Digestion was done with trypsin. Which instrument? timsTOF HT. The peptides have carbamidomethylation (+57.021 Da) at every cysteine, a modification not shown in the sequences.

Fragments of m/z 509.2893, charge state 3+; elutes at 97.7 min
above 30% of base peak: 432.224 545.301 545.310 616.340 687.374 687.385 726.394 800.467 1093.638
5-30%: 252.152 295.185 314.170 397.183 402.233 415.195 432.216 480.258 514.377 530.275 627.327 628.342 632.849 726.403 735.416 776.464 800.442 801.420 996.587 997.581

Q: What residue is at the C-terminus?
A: R = arginine.

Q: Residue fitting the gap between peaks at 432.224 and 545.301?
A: The gap equals 113.077 and corresponds to leucine or isoleucine (L/I), which has a residue mass of 113.084.

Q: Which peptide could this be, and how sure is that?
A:
1. FVWPPVIAALQER: 99%

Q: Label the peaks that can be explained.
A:
* 432.224 = y3
* 545.301 = y4
* 616.340 = y5
* 687.374 = y6
* 800.467 = y7
* 996.587 = y9
* 1093.638 = y10
* 530.275 = b4
* 627.327 = b5
* 726.394 = b6
* 415.195 = y3-NH3
* 480.258 = internal VWPP

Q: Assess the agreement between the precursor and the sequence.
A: The theoretical value, m/z 509.2890, yields a relative error of +0.5 ppm.

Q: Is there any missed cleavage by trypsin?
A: Missed sites: 0.